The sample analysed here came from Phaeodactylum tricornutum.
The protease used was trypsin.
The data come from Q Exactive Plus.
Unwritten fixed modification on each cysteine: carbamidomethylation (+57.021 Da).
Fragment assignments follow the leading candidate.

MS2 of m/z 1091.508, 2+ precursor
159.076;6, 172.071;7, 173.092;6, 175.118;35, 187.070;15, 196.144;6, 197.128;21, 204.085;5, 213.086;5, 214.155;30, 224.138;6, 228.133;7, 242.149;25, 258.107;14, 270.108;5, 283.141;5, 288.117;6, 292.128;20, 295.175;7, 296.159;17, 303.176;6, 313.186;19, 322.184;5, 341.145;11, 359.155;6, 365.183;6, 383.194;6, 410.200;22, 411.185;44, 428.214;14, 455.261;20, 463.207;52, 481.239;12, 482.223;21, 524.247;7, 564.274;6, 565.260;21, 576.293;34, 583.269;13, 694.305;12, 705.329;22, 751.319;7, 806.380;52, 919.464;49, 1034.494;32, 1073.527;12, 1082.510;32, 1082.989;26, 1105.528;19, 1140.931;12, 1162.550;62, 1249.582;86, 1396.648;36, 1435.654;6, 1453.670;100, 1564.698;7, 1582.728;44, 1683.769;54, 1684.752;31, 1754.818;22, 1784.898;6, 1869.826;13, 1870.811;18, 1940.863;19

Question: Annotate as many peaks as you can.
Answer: 175.118 y1; 303.176 y2; 463.207 y3; 576.293 y4; 705.329 y5; 806.380 y6; 919.464 y7; 1034.494 y8; 1105.528 y9; 1162.550 y10; 1249.582 y11; 1396.648 y12; 1453.670 y13; 1582.728 y14; 1683.769 y15; 1869.826 y17; 1940.863 y18; 242.149 b2; 313.186 b3; 428.214 b4; 1435.654 y13-18; 1564.698 y14-18; 224.138 b2-18; 295.175 b3-18; 296.159 b3-17; 410.200 b4-18; 411.185 b4-17; 481.239 b5-18; 482.223 b5-17; 583.269 b6-17; 214.155 a2; 1082.510 precursor-18(2+); 1082.989 precursor-17(2+); 159.076 int(AD-28); 173.092 int(AT); 187.070 int(AD); 258.107 int(ADA); 270.108 int(DAT-18); 288.117 int(DAT); 292.128 int(GFS); 359.155 int(ADAT)

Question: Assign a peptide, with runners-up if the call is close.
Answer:
1. QLADATEGFSGADITEICQR (99%)